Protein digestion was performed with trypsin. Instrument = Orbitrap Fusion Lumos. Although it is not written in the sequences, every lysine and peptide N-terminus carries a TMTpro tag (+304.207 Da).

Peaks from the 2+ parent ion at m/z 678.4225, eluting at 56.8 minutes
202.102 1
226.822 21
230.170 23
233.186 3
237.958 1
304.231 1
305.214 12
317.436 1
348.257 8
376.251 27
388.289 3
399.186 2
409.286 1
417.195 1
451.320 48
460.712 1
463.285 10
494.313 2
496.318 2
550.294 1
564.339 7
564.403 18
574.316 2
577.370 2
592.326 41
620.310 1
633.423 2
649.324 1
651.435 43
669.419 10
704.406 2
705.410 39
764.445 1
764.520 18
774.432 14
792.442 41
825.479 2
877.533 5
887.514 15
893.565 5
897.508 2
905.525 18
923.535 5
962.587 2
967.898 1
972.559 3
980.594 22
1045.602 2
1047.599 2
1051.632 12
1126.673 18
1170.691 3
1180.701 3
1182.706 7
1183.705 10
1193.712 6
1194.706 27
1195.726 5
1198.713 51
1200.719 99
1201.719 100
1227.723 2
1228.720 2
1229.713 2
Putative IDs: {"ASEISIK": "99%"}
Mods: only the fixed ones | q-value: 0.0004 | Observed mass: 1354.830 Da
What each peak is:
305.214	whole tag
348.257	a1
376.251	b1
417.195	int(SEIS)
451.320	y1
463.285	b2
564.403	y2
574.316	b3-18
592.326	b3
633.423	y3-18
651.435	y3
669.419	precursor-18^2+
705.410	b4
764.445	a5
764.520	y4
774.432	b5-18
792.442	b5
877.533	a6
887.514	b6-18
893.565	y5
905.525	b6
962.587	y6-18
980.594	y6